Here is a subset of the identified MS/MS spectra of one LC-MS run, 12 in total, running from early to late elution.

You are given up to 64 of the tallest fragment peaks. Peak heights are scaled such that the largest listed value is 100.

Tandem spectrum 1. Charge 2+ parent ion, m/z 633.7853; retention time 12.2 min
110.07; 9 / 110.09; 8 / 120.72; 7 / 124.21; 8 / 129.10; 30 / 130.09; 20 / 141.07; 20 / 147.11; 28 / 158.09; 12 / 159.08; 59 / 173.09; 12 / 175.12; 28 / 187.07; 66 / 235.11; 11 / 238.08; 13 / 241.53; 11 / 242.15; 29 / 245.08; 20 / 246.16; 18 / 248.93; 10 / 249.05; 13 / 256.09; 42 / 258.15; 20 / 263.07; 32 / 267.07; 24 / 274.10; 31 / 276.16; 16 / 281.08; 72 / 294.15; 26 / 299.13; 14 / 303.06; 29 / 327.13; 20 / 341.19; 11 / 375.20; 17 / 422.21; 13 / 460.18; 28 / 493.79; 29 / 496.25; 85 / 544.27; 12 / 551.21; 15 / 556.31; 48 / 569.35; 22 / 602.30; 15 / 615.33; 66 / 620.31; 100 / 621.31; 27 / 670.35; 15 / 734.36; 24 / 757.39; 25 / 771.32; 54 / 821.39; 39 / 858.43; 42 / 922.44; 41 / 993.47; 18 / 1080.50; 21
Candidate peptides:
- GESATSNPTQM(+15.99)K (99%)
Ions assigned: y1 at 147.11 | y2 at 294.15 | y3 at 422.21 | y5 at 620.31 | y6 at 734.36 | y7 at 821.39 | y8 at 922.44 | y9 at 993.47 | y10 at 1080.50 | b2 at 187.07 | b3 at 274.10 | y1-H2O at 129.10 | y1-NH3 at 130.09 | y5-CH4SO at 556.31 | y5-H2O at 602.30 | y6-CH4SO at 670.35 | y7-CH4SO at 757.39 | b3-H2O at 256.09 | b4-H2O at 327.13 | a2 at 159.08 | int SNP at 299.13

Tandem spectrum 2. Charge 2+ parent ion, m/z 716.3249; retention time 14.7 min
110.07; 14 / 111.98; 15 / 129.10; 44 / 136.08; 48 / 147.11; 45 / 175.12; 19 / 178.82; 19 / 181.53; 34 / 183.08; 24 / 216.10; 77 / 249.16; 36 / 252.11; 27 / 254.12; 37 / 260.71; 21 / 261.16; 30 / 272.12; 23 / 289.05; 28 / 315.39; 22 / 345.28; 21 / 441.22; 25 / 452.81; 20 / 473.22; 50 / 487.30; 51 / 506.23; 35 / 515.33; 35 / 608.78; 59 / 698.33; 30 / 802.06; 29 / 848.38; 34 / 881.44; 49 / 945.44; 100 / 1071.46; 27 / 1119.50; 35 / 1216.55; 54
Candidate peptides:
- SQPSSPPTGSPM(+15.99)DK (90%)
Ions assigned: y1 at 147.11 | y4 at 506.23 | y8 at 848.38 | y9 at 945.44 | y9++ at 473.22 | y11 at 1119.50 | y12 at 1216.55 | y12++ at 608.78 | b2 at 216.10 | y1-H2O at 129.10 | y9-CH4SO at 881.44 | y9-CH4SO++ at 441.22 | int PSS-H2O at 254.12 | int PSS at 272.12

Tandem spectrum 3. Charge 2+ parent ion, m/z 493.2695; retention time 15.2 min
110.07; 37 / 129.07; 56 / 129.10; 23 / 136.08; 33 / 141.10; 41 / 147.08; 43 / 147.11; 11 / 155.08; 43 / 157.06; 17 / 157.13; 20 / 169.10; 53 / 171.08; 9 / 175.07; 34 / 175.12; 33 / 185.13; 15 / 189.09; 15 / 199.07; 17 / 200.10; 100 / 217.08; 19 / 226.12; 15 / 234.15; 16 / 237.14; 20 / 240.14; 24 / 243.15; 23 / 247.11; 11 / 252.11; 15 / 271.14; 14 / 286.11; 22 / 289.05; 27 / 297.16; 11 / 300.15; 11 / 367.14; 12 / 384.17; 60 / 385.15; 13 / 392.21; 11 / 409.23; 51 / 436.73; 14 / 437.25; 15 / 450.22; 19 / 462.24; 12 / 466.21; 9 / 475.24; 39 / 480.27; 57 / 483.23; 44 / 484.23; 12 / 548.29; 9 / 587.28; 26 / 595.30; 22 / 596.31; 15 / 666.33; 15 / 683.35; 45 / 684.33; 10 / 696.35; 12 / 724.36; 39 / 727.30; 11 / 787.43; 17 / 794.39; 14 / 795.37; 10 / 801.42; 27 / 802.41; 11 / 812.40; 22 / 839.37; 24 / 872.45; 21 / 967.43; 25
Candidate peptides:
- IATLHSESK (90%)
Ions assigned: y1 at 147.11 | y2 at 234.15 | y4 at 450.22 | y5 at 587.28 | y7 at 801.42 | y8 at 872.45 | y8++ at 436.73 | b2 at 185.13 | y1-H2O at 129.10 | y7-H2O++ at 392.21 | a2 at 157.13 | H immonium at 110.07

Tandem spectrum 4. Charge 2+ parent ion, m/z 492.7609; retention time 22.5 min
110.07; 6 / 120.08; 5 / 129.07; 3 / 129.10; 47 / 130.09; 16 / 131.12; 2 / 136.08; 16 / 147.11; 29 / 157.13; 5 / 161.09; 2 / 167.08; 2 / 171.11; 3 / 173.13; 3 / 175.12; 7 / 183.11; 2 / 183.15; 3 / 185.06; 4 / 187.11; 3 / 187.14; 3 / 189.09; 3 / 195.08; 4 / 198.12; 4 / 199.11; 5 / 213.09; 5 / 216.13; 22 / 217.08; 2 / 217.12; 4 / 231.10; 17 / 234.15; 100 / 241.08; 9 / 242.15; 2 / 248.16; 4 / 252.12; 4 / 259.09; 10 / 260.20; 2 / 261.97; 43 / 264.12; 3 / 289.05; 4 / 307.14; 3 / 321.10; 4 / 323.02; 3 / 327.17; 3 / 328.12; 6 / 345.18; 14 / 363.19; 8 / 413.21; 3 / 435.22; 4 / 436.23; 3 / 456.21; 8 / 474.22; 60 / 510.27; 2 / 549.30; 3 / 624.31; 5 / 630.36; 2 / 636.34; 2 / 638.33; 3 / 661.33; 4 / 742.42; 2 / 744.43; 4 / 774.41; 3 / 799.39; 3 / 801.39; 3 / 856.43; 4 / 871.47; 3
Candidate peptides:
- KGYSPFGTK (99%)
Ions assigned: y1 at 147.11 | y2 at 248.16 | y5 at 549.30 | y6 at 636.34 | y7 at 799.39 | y8 at 856.43 | y1-H2O at 129.10 | y1-NH3 at 130.09 | y4-NH3 at 435.22 | F immonium at 120.08 | Y immonium at 136.08

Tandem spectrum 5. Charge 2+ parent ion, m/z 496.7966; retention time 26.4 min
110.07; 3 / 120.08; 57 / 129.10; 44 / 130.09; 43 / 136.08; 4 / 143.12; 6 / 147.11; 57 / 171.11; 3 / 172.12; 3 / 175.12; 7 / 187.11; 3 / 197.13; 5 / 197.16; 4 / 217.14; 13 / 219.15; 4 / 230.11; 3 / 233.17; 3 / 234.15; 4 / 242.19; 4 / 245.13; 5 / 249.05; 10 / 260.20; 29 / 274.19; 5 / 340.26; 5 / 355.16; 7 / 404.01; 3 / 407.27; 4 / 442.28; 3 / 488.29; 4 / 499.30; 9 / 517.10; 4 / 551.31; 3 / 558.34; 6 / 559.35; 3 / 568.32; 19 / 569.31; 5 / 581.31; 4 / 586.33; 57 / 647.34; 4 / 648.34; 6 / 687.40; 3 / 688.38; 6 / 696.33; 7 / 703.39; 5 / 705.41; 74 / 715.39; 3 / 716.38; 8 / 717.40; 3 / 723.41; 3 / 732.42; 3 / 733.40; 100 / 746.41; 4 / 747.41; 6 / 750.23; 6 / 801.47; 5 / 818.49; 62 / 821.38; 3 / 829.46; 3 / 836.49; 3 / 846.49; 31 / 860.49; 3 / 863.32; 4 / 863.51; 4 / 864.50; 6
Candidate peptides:
- RLATGSFLK (99%)
Ions assigned: y1 at 147.11 | y2 at 260.20 | y3 at 407.27 | y5 at 551.31 | y7 at 723.41 | y8 at 836.49 | b4 at 442.28 | b5 at 499.30 | b6 at 586.33 | b7 at 733.40 | b8 at 846.49 | y1-H2O at 129.10 | y1-NH3 at 130.09 | y2-H2O at 242.19 | y8-H2O at 818.49 | b6-H2O at 568.32 | b6-NH3 at 569.31 | b7-H2O at 715.39 | b7-NH3 at 716.38 | b8-NH3 at 829.46 | a6 at 558.34 | a7 at 705.41 | p-NH3++ at 488.29 | int ATG at 230.11 | F immonium at 120.08

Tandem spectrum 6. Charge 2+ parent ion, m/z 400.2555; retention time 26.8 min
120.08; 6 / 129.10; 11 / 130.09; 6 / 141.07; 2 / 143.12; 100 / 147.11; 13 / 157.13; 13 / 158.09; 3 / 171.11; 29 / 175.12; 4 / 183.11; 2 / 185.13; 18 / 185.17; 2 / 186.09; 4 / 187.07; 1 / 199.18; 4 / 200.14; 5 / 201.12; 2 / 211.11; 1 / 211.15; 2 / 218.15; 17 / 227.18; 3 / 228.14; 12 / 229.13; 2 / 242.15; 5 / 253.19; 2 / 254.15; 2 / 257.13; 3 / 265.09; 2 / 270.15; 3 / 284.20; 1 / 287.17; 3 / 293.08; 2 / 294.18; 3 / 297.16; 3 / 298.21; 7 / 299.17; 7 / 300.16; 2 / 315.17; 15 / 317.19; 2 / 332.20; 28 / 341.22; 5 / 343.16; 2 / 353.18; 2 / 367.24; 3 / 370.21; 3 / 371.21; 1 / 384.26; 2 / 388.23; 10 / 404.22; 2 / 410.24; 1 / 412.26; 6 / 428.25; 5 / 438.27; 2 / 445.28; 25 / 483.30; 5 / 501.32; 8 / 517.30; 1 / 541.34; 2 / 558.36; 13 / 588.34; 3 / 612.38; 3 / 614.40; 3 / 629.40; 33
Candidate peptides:
- AVALLNAK (99%)
Ions assigned: y1 at 147.11 | y2 at 218.15 | y3 at 332.20 | y4 at 445.28 | y5 at 558.36 | y6 at 629.40 | b2 at 171.11 | b3 at 242.15 | y1-H2O at 129.10 | y1-NH3 at 130.09 | y2-H2O at 200.14 | y2-NH3 at 201.12 | y3-NH3 at 315.17 | y4-NH3 at 428.25 | y5-NH3 at 541.34 | y6-NH3 at 612.38 | a2 at 143.12 | int AL-CO at 157.13 | int AL at 185.13 | int LL-CO at 199.18 | int LL at 227.18 | int LN at 228.14 | int VAL at 284.20 | int ALL at 298.21 | int LLN at 341.22
Likely also present: ANLINVR, 2+, precursor 400.24. Ions: y1 at 175.12 | b2 at 186.09 | b3 at 299.17 | y3 at 388.23 | b4 at 412.26 | y4 at 501.32 | y5 at 614.40

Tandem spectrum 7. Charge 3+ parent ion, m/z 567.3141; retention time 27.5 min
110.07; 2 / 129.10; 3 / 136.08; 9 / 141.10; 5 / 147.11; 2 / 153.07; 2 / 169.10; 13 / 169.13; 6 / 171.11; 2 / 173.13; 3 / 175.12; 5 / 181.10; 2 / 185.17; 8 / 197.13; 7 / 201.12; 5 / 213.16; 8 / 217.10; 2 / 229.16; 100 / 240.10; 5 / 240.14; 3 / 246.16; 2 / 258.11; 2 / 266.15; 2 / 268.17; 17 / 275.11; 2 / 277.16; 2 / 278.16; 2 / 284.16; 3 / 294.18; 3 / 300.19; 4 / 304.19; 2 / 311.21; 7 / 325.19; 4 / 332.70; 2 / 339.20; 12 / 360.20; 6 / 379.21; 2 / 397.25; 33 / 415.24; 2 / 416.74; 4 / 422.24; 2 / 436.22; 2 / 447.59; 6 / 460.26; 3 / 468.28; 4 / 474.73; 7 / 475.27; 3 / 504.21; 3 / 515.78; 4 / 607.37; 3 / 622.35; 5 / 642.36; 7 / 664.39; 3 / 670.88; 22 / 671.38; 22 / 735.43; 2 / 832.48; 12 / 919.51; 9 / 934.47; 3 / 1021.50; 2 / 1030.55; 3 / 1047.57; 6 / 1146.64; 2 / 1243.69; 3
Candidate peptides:
- LVM(+15.99)PPVQSPAGPHVVR (99%)
Ions assigned: y1 at 175.12 | y5 at 607.37 | y5++ at 304.19 | y6 at 664.39 | y6++ at 332.70 | y7 at 735.43 | y8 at 832.48 | y8++ at 416.74 | y9 at 919.51 | y9++ at 460.26 | y10 at 1047.57 | y11 at 1146.64 | y12 at 1243.69 | y12++ at 622.35 | y13++ at 670.88 | y13+++ at 447.59 | b2 at 213.16 | b3 at 360.20 | y10-NH3 at 1030.55 | y10-NH3++ at 515.78 | a2 at 185.17 | int PPV at 294.18 | int PVQ at 325.19 | int PPVQ at 422.24 | H immonium at 110.07 | y13++ isotope at 671.38

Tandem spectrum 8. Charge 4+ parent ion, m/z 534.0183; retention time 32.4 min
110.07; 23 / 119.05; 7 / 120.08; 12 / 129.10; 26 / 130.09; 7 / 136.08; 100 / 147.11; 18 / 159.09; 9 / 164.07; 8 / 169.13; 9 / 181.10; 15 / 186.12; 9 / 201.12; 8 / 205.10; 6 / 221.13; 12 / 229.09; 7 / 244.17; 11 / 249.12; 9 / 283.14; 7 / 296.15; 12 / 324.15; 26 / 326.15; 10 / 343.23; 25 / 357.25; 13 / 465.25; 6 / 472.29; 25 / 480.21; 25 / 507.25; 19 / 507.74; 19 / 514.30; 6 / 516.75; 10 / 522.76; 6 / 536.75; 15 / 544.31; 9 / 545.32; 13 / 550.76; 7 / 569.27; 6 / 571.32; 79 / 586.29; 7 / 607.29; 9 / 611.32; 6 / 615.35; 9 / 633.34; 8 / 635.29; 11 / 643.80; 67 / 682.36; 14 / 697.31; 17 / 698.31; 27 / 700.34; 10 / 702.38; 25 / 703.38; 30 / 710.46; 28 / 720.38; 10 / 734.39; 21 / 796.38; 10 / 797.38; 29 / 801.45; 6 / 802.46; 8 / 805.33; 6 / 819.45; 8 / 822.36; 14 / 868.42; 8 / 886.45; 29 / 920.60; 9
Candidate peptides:
- WSHENPAHLVDIYGGNPVK (99%)
Ions assigned: y1 at 147.11 | y3 at 343.23 | y5 at 514.30 | y6 at 571.32 | y7 at 734.39 | b7 at 822.36 | b8++ at 480.21 | b9++ at 536.75 | b10++ at 586.29 | b11++ at 643.80 | b12++ at 700.34 | y1-H2O at 129.10 | y1-NH3 at 130.09 | b7-NH3 at 805.33 | b11-NH3++ at 635.29 | int GGN at 229.09 | int NPA at 283.14 | int GGNP at 326.15 | int HLVD at 465.25 | int PAHLVD at 633.34 | H immonium at 110.07 | Y immonium at 136.08 | W immonium at 159.09

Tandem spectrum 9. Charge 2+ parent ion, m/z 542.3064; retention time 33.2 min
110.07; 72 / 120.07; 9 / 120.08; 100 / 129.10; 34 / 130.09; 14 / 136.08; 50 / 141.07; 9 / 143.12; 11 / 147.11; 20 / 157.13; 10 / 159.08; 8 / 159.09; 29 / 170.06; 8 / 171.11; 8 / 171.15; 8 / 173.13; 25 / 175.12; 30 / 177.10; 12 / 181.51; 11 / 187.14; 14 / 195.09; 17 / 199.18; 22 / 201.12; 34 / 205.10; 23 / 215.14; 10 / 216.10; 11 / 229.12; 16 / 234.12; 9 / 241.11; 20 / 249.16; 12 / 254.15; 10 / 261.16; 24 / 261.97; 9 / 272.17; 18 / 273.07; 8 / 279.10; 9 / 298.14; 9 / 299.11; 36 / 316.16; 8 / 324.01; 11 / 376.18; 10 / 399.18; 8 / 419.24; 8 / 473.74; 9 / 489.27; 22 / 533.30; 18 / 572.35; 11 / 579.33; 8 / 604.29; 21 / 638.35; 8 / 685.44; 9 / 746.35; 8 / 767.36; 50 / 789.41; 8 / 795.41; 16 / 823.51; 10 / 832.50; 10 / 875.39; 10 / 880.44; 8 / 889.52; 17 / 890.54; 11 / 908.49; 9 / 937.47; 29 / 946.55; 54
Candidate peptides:
- HGGFLGVLQR (99%)
Ions assigned: y1 at 175.12 | y5 at 572.35 | y6 at 685.44 | y7 at 832.50 | y8 at 889.52 | y9 at 946.55 | b2 at 195.09 | b4 at 399.18 | p-H2O++ at 533.30 | H immonium at 110.07 | F immonium at 120.08

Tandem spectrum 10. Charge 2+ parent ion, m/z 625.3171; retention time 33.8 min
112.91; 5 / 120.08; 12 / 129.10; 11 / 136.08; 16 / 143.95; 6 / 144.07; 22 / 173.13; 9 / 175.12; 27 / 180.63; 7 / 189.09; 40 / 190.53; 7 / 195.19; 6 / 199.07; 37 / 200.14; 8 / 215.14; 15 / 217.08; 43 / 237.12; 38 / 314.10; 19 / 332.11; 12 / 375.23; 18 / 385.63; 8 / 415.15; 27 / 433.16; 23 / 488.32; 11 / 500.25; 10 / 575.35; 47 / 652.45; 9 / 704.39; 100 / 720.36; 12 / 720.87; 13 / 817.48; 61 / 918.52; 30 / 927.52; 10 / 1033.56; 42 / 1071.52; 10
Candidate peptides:
- DTDTLESLSLR (99%)
Ions assigned: y1 at 175.12 | y3 at 375.23 | y4 at 488.32 | y5 at 575.35 | y6 at 704.39 | y7 at 817.48 | y8 at 918.52 | y9 at 1033.56 | b2 at 217.08 | b3 at 332.11 | b4 at 433.16 | b2-H2O at 199.07 | b3-H2O at 314.10 | b4-H2O at 415.15 | a2 at 189.09 | int TL at 215.14

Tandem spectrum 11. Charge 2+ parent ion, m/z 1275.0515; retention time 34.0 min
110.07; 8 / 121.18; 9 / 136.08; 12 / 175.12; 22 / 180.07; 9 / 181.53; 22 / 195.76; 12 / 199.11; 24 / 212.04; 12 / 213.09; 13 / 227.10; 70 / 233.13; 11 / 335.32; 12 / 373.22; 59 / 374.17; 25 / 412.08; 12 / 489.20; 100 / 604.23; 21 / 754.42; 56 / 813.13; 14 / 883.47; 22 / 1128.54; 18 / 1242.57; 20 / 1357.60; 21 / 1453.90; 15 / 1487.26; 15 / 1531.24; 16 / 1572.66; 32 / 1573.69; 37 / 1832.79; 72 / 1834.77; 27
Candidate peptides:
- IDPEFDPYSQDDEDEGPNLPTR (90%)
Ions assigned: y1 at 175.12 | y3 at 373.22 | y7 at 754.42 | y8 at 883.47 | y11 at 1242.57 | y12 at 1357.60 | y14 at 1572.66 | y16 at 1832.79 | int PEF at 374.17 | int DPEF at 489.20 | Y immonium at 136.08

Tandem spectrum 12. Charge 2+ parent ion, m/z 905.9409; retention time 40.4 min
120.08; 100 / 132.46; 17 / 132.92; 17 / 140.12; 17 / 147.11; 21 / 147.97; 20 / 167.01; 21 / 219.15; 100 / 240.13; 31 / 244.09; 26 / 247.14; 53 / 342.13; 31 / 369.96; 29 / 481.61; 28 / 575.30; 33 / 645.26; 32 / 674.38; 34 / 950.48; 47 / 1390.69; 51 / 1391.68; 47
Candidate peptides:
- FVSSPEDVFEVIEEGK (90%)
Ions assigned: y1 at 147.11 | y5 at 575.30 | y6 at 674.38 | y8 at 950.48 | y12 at 1390.69 | b2 at 247.14 | a2 at 219.15 | int PED at 342.13 | F immonium at 120.08

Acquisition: Origin (species): Drosophila melanogaster. S2 cells transfected with HA- or Flag-tagged Gox; RIPA lysis; immunoprecipitation with antibody magnetic beads; digestion; nanoLC C18 with LTQ-Orbitrap Velos Pro (CID, experiment 1) or Orbitrap Eclipse with Aurora column (HCD, experiments 2-3), data-dependent. Sample conditions: strain: Schneider 2 (S2) cells; material: cultured cells; medium: Sf-900II serum-free medium. Cleaved with trypsin.